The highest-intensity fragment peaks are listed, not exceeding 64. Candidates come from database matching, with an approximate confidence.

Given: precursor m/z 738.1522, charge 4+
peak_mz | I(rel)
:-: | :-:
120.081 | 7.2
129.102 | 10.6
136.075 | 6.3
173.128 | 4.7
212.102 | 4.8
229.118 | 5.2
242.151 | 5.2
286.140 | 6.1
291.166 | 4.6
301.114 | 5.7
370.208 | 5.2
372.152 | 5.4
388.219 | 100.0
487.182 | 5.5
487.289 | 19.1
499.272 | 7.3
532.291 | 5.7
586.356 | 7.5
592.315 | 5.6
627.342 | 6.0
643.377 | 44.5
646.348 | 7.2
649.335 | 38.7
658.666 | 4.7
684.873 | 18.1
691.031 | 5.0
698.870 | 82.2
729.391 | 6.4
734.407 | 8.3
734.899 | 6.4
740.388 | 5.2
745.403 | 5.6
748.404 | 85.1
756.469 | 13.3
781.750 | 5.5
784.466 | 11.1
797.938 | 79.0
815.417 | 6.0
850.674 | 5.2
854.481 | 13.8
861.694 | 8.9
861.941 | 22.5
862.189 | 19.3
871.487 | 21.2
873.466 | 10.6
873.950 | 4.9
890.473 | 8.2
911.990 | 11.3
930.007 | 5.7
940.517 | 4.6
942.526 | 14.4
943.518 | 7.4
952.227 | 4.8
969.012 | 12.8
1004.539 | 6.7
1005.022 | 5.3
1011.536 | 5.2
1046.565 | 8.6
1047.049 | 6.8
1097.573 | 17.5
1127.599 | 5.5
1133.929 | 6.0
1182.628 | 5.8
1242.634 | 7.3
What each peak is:
291.166	y3
388.219	y4
487.289	y5
586.356	y6
643.377	y7
756.469	y8
871.487	y9
942.526	y10
1127.599	y13
1242.634	y14
784.466	b7
592.315	b10 2+
649.335	b11 2+
698.870	b12 2+
748.404	b13 2+
499.272	b13 3+
797.938	b14 2+
532.291	b14 3+
854.481	b15 2+
911.990	b16 2+
627.342	b17 3+
969.012	b18 2+
646.348	b18 3+
1004.539	b19 2+
1097.573	b21 2+
1182.628	b23 2+
129.102	y1-H2O
370.208	y4-H2O
229.118	int. ID
286.140	int. IDG
301.114	int. DGGA
120.081	immonium F
Interpretation: TRVSQVIHDFNVVVIDGGAADLGVVPGSK (0.99)
Calculated monoisotopic mass: 2948.5720 Da | Matched intensity: 74% | Organism: Akkermansia muciniphila | Neutral mass: 2948.580 Da

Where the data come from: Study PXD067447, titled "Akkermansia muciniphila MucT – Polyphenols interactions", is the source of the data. Sample organism: Akkermansia muciniphila ATCC BAA-835. Recorded for this sample: strain: MucT (ATCC BAA-835); material: cells; medium: basal medium; treatment: vehicle control; time: 12 h. Digestion was done with trypsin. Setup: Orbitrap Exploris 480, HCD.